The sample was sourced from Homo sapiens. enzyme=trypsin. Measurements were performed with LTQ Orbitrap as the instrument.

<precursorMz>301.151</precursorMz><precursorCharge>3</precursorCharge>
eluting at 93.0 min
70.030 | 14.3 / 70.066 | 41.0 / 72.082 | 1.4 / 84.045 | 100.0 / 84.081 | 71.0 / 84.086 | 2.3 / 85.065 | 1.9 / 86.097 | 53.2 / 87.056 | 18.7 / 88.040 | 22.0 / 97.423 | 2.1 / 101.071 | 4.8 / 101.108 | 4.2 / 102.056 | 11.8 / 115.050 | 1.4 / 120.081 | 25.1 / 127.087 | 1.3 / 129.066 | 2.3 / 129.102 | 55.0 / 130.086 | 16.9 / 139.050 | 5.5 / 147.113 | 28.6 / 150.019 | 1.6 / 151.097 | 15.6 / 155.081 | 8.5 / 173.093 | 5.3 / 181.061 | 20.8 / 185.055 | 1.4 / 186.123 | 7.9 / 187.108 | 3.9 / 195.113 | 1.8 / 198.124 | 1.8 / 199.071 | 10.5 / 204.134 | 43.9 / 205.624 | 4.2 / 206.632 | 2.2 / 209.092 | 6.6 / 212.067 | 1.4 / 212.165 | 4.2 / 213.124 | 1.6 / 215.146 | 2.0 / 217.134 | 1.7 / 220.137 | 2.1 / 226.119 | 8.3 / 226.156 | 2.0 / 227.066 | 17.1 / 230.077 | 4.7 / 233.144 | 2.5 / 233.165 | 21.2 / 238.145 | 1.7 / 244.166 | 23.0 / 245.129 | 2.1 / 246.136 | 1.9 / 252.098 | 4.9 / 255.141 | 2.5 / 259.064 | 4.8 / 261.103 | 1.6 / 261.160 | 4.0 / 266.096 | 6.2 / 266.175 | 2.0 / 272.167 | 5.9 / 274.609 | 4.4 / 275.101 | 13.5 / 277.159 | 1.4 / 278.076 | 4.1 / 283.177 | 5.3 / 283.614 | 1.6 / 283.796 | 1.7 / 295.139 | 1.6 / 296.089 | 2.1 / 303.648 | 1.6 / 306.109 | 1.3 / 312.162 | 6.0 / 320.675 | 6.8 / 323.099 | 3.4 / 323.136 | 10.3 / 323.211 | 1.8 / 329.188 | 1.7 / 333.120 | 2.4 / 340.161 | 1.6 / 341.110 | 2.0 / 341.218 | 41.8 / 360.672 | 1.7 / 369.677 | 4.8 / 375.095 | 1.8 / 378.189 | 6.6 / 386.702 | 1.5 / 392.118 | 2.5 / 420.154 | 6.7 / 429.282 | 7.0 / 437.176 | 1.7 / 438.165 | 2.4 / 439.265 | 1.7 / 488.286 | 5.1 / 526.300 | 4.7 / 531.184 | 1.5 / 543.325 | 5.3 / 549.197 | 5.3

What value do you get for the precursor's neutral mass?
First m/z − 1.00728, then × 3: 900.431 Da.

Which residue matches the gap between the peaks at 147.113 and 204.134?
A difference of 57.021 is observed; it matches glycine (G), residue mass 57.021.

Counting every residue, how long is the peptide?
The peptide has 8 residues.

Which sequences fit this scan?
EDNNKPGK
Conf.: 0.99

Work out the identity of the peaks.
147.113: y1
204.134: y2
151.097: y3(2+)
429.282: y4
215.146: y4(2+)
543.325: y5
272.167: y5(2+)
329.188: y6(2+)
386.702: y7(2+)
129.102: y1-H2O
130.086: y1-NH3
186.123: y2-H2O
187.108: y2-NH3
283.177: y3-H2O
206.632: y4-NH3(2+)
526.300: y5-NH3
320.675: y6-NH3(2+)
378.189: y7-NH3(2+)
227.066: b2-H2O
341.110: b3-H2O
102.056: a1
70.066: imm. P
84.045: imm. E-H2O
84.081: imm. K-NH3
87.056: imm. N
88.040: imm. D
101.108: imm. K

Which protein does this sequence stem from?
Immunoglobulin G-binding protein A (spa, P38507, Staphylococcus aureus), residues 329 to 336.

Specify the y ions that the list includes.
y1, y2, y3, y4, y5, y6 and y7.

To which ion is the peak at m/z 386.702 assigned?
m/z: 386.702 | Ion: y7(2+) | Description: the last 7 residues (DNNKPGK), charge 2+

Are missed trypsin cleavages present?
No, none.